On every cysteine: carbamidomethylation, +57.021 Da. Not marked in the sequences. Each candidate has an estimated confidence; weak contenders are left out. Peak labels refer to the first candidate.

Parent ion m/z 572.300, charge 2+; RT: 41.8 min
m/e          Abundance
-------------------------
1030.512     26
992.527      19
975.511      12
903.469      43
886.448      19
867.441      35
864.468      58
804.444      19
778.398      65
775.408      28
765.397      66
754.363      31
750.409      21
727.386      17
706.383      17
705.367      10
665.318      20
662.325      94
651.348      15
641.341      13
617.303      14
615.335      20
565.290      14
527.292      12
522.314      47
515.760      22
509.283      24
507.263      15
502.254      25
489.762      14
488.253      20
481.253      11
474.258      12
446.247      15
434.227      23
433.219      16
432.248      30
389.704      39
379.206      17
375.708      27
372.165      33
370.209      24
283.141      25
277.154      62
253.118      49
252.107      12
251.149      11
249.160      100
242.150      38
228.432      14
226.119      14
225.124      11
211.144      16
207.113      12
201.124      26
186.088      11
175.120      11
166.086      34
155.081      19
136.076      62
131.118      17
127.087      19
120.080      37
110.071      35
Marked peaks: {"y1": 166.086, "y2": 253.118, "y5": 617.303, "y6": 754.363, "y7": 867.441, "y7^2": 434.227, "y8": 1030.512, "y8^2": 515.760, "b2": 277.154, "b4": 527.292, "b5": 641.341, "b6": 778.398, "b6^2": 389.704, "b7^2": 446.247, "b8^2": 489.762, "b4-H2O": 509.283, "b8-NH3^2": 481.253, "a2": 249.160, "a6": 750.409, "internal LS": 201.124, "internal LH": 251.149, "internal HN": 252.107, "internal LHNH": 502.254, "Imm-H": 110.071, "Imm-F": 120.080, "Imm-Y": 136.076}
Call: IYLHNHLSF
Match confidence: high
Calculated mass: 1142.5873 Da; Share of listed intensity explained: 47%; Protein match: Transmembrane 9 superfamily member 4 (Tm9sf4, Q4KLL4); Position in protein: 178-186; Species: Rattus norvegicus; Specificity: one end was not made by the enzyme

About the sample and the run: The sample under study is from Rattus norvegicus. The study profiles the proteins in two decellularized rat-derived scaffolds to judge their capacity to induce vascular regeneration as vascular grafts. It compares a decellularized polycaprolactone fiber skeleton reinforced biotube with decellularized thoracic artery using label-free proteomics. Protease: trypsin. Spectra were recorded on Orbitrap Fusion using HCD fragmentation.